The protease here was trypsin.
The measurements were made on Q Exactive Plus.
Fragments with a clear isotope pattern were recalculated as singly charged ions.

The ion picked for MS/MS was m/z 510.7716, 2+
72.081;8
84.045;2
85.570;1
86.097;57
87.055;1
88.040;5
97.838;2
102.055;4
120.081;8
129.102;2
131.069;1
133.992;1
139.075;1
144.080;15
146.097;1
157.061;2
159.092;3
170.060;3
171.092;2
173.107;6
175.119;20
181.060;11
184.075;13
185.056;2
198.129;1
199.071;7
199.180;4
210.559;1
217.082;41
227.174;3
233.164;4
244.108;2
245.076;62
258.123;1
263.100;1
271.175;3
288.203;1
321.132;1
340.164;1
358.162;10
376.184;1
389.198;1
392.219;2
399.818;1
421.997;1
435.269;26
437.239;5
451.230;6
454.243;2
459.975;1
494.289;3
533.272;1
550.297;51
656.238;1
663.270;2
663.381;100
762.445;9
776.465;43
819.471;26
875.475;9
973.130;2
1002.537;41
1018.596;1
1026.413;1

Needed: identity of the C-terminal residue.
Arginine, R.

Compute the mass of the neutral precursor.
Applying (m/z − 1.00728) × 2 yields 1019.529 Da.

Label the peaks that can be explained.
175.119: y1
288.203: y2
435.269: y3
550.297: y4
663.381: y5
776.465: y6
245.076: b2
358.162: b3
271.175: y2-17
533.272: y4-17
88.040: a1
217.082: a2
199.180: internal IL-28
227.174: internal IL
263.100: internal DF
376.184: internal LDF
84.045: imm E-18
86.097: imm L/I
102.055: imm E
120.081: imm F

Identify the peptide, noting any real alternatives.
DEILDFIR
Match confidence: 99%
Could also be: none close